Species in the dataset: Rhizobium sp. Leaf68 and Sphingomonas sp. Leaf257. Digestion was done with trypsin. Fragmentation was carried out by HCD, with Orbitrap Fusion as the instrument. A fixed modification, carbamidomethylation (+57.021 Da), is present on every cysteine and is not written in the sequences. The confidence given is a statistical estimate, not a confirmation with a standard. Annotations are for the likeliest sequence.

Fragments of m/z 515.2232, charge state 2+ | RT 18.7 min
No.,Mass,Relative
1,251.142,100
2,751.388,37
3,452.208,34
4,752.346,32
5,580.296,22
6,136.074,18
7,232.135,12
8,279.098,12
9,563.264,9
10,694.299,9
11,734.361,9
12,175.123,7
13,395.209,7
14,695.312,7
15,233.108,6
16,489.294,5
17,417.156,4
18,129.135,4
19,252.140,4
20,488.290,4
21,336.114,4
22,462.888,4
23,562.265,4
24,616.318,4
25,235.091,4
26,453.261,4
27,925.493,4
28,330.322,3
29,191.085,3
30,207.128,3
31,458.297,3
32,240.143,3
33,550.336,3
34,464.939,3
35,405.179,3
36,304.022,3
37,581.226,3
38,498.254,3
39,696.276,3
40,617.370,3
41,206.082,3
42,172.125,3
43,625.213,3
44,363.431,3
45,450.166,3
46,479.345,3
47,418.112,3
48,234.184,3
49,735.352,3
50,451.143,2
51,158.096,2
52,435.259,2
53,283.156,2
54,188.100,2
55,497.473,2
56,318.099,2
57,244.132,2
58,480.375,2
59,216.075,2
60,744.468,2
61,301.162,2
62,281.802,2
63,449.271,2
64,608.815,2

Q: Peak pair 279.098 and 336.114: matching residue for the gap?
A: The gap is 57.016, which matches glycine (G), residue mass 57.021.

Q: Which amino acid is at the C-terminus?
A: Arginine, symbol R.

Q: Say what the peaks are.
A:
ion	m/z
immonium Y	136.074
y1-17	158.096
y1	175.123
y2	232.135
b2	279.098
b3-18	318.099
b3	336.114
y3	395.209
b4	450.166
y4	452.208
y5-17	563.264
y5	580.296
y6	694.299
y6 iso1	695.312

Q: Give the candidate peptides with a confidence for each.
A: DYGNQGYGR
Match probability: 99%

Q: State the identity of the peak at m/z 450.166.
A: Identity of m/z 450.166: b4 - the first 4 residues (DYGN), charge 1+.

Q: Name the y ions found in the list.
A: y1, y2, y3, y4, y5 and y6.